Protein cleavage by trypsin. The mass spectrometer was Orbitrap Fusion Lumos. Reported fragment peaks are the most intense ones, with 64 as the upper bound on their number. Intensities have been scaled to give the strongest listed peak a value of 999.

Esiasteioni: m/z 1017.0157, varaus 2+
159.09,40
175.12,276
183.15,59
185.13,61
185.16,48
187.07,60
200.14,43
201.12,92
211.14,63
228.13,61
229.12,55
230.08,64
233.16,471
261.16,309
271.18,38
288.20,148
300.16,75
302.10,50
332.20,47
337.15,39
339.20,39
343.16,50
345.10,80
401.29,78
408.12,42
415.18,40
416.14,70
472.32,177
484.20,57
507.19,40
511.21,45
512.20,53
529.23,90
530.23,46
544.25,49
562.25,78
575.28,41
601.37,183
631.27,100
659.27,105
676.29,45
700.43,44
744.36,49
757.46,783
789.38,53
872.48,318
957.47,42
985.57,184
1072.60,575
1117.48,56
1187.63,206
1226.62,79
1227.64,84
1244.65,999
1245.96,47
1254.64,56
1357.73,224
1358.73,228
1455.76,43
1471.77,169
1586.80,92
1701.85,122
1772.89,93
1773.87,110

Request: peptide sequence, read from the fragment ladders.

The precursor is at m/z 1017.0157, its charge is 2+, and its neutral mass is 2032.017 Da.

The y series goes from the C-terminus, and its starting value is water plus a proton (19.018):
y1 175.12: +156.10 = R
y2 288.20: +113.08 = L/I
y3 401.29: +113.09 = L/I
y4 472.32: +71.03 = A
y5 601.37: +129.05 = E
y6 700.43: +99.06 = V
y7 757.46: +57.03 = G
y8 872.48: +115.02 = D
y9 985.57: +113.09 = L/I
y10 1072.60: +87.03 = S
y11 1187.63: +115.03 = D
y12 1244.65: +57.02 = G
y13 1357.73: +113.08 = L/I
y14 1471.77: +114.04 = N
y15 1586.80: +115.03 = D
Subtract the last y ion from the whole peptide (MH+): 446.22 = a stretch of undetermined residues

b-ion ladder, read starting at the N-terminus, from a single proton (1.007):
b2 261.16: +260.15 = a gap that may be F + L/I (this step gives no order)
b3 332.20: +71.04 = A
b5 562.25: +230.05 = perhaps D + D
b6 676.29: +114.04 = N
b7 789.38: +113.09 = L/I

Across the two ladders, b 332.20 to the complement of y 1586.80: 115.03 = D

What the steps support is [260.15]ADDNLGDSLDGVEALLR; they leave the rest open. Read L as L or I.

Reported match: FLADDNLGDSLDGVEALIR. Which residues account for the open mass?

FL weighs 260.152, for the gap of 260.15.
Total: 2032.011 Da calculated, 2032.017 Da from the precursor.

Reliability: secure
Matched peaks: 175.12 y_1 | 185.13 int. LA | 187.07 int. AD | 200.14 int. NL-CO | 201.12 int. SL | 228.13 int. NL | 229.12 int. LD | 230.08 int. DN | 233.16 a_2 | 261.16 b_2 | 271.18 y_2-NH3 | 288.20 y_2 | 300.16 int. LAD | 302.10 int. ADD | 332.20 b_3 | 343.16 int. DNL | 345.10 int. DDN | 401.29 y_3 | 415.18 int. LADD | 416.14 int. ADDN | 472.32 y_4 | 562.25 b_5 | 601.37 y_5 | 659.27 b_6-NH3 | 676.29 b_6 | 700.43 y_6 | 757.46 y_7 | 789.38 b_7 | 872.48 y_8 | 985.57 y_9 | 1072.60 y_10 | 1187.63 y_11 | 1226.62 y_12-H2O | 1244.65 y_12 | 1357.73 y_13 | 1358.73 y_13 isotope | 1471.77 y_14 | 1586.80 y_15 | 1701.85 y_16 | 1772.89 y_17